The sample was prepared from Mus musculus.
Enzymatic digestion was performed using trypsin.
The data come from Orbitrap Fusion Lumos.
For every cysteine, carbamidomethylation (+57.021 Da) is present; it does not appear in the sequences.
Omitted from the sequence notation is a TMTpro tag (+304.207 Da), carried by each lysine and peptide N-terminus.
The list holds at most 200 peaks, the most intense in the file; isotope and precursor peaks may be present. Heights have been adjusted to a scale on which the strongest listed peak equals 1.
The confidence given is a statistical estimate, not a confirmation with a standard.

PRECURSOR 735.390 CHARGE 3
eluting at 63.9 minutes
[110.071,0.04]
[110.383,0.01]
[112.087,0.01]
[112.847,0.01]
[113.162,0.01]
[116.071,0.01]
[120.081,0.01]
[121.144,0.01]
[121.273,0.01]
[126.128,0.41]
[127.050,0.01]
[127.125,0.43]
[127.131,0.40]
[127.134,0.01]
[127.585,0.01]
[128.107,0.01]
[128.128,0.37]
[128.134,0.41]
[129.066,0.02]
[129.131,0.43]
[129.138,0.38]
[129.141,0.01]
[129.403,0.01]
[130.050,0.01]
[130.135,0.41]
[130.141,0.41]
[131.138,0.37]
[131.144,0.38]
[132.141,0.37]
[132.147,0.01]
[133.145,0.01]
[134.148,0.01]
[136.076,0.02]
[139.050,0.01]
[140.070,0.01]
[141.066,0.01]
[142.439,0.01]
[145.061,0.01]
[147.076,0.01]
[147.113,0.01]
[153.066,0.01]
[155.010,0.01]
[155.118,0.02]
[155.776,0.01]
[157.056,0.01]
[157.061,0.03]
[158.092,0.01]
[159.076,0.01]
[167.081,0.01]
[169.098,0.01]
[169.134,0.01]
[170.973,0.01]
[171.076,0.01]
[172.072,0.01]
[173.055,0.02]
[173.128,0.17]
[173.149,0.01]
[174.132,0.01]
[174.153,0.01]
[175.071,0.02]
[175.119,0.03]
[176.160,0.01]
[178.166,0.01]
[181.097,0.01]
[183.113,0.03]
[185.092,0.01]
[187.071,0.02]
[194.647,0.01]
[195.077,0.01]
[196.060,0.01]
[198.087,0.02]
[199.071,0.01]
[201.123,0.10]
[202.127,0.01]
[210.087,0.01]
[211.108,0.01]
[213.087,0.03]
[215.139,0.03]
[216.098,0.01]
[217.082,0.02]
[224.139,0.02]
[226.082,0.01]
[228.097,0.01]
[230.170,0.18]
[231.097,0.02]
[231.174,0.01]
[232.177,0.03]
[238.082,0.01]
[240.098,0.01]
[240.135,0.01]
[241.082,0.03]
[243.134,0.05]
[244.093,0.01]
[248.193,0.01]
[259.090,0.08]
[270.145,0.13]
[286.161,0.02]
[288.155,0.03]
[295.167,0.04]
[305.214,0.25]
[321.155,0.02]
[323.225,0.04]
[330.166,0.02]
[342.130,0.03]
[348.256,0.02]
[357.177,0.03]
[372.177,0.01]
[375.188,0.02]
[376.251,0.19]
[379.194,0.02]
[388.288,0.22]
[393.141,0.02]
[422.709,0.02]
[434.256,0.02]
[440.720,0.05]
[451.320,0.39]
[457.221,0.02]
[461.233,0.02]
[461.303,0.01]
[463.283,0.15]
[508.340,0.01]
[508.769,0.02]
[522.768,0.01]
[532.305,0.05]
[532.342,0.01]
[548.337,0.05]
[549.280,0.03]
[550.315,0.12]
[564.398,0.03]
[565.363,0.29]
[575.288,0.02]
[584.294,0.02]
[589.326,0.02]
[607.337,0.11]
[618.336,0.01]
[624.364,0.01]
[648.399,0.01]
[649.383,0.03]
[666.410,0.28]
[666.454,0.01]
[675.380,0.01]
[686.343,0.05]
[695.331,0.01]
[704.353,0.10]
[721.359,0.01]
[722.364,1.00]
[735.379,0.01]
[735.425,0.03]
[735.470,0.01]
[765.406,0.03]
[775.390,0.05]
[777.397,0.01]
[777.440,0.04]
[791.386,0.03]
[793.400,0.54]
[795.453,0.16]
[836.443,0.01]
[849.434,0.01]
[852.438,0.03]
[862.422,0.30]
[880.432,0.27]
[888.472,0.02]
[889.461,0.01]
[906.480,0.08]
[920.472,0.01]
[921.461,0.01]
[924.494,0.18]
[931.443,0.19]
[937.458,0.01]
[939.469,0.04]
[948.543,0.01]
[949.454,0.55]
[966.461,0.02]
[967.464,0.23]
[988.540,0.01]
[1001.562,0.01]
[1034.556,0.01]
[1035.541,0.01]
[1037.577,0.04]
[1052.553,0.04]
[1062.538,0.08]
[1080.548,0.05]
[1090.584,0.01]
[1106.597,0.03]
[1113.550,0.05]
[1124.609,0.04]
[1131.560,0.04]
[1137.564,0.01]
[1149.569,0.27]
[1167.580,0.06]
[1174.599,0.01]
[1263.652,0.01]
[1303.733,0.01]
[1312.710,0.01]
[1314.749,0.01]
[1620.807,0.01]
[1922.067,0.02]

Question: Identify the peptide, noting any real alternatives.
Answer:
- ASSGDASSLSIEETNK, 99%

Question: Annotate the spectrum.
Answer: 722.364 is b5, 949.454 is b8-H2O, 793.400 is b6, 129.131 is reporter, 127.125 is reporter, 130.141 is reporter, 126.128 is reporter, 130.135 is reporter, 128.134 is reporter, 127.131 is reporter, 451.320 is y1, 129.138 is reporter, 131.144 is reporter, 132.141 is reporter, 131.138 is reporter, 128.128 is reporter, 862.422 is b7-H2O, 565.363 is y2, 666.410 is y3, 880.432 is b7, 1149.569 is b10-H2O, 305.214 is tag ion, 967.464 is b8, 376.251 is b1, 924.494 is y5, 173.128 is internal SL-CO, 795.453 is y4, 463.283 is b2, 270.145 is internal SSL-H2O, 550.315 is b3, 607.337 is b4, 704.353 is b5-H2O, 201.123 is internal SL, 1062.538 is b9-H2O, 906.480 is y5-H2O, 1167.580 is b10, 1080.548 is b9, 775.390 is b6-H2O, 532.305 is b3-H2O, 243.134 is internal IE, 548.337 is y2-NH3, 1037.577 is y6, 777.440 is y4-H2O, 1052.553 is a9, 1124.609 is y7, 939.469 is a8, 215.139 is internal IE-CO, 288.155 is internal SSL, 213.087 is internal ET-H2O, 1106.597 is y7-H2O, 183.113 is internal SL-H2O, 852.438 is a7, 157.061 is internal SS-H2O, 649.383 is y3-NH3, 765.406 is a6, 231.097 is internal ET, 589.326 is b4-H2O, 348.256 is a1, 187.071 is internal DA, 375.188 is internal SSLS, 173.055 is internal GD, 175.071 is internal SS, 198.087 is internal TN-H2O, 330.166 is internal SIE, 648.399 is y3-H2O, 174.132 is internal SL-CO isotope, 372.177 is internal IEE, 244.093 is internal GDA, 132.147 is reporter, 133.145 is reporter, 147.076 is internal SS-CO, 141.066 is internal AS-H2O, 216.098 is internal TN, 129.141 is reporter, 159.076 is internal AS, 127.134 is reporter, 202.127 is internal SL isotope, 145.061 is internal SG, 134.148 is reporter, 127.050 is internal SG-H2O

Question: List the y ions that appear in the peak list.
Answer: y1, y2, y3, y4, y5, y6 and y7.

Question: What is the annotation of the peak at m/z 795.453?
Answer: The ion y4 gives the peak at m/z 795.453; it corresponds to the last 4 residues (ETNK), charge 1+.

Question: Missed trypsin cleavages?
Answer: No, none.

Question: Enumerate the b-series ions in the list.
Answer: b1, b2, b3, b4, b5, b6, b7, b8, b9 and b10.